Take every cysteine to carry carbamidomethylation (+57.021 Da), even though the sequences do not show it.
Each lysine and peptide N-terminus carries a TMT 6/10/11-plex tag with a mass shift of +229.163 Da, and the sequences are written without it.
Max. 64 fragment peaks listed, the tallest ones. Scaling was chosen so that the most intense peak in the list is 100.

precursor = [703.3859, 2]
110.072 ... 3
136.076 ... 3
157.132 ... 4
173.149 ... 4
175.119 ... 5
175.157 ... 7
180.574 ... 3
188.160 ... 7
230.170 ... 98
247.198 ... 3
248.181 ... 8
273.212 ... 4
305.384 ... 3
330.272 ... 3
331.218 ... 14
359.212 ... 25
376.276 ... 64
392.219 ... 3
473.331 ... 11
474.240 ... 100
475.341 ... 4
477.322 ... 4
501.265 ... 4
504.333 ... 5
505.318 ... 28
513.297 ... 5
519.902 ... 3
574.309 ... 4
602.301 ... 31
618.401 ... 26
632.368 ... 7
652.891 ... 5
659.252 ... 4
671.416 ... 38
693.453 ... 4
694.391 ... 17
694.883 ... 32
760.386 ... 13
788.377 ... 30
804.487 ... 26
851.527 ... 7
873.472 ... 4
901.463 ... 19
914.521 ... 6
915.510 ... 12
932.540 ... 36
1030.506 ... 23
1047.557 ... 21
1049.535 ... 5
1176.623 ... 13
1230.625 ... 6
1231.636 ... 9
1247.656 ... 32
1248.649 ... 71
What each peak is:
| m/z | ion |
|---|---|
| 376.276 | y1 +K |
| 505.318 | y2 +E |
| 618.401 | y3 +L |
| 804.487 | y4 +W |
| 932.540 | y5 +Q |
| 1047.557 | y6 +D |
| 359.212 | b1 +E |
| 474.240 | b2 +D |
| 602.301 | b3 +Q |
| 788.377 | b4 +W |
| 901.463 | b5 +L |
| 1030.506 | b6 +E |
| 914.521 | y5-H2O |
| 915.510 | y5-NH3 |
| 331.218 | a1 |
| 574.309 | a3 |
| 760.386 | a4 |
| 873.472 | a5 |
| 694.391 | precursor-H2O++ |
| 694.883 | precursor-NH3++ |
| 230.170 | intact tag |
Peptide: EDQWLEK
Posterior probability: 99%
PTMs: only the fixed ones
Molecular formula: C58[13C]8H102N12[15N]2O19
Intensity explained: 68%
Backbone bonds with an ion: 6 of 6
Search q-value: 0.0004
Organism: Mus musculus

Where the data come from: Sample: Mus musculus. Conditions of this sample: material: brain; tmt mix: wobbler and wild type; fraction: 5. Peptides were generated by digestion with trypsin. MS instrument: Q Exactive.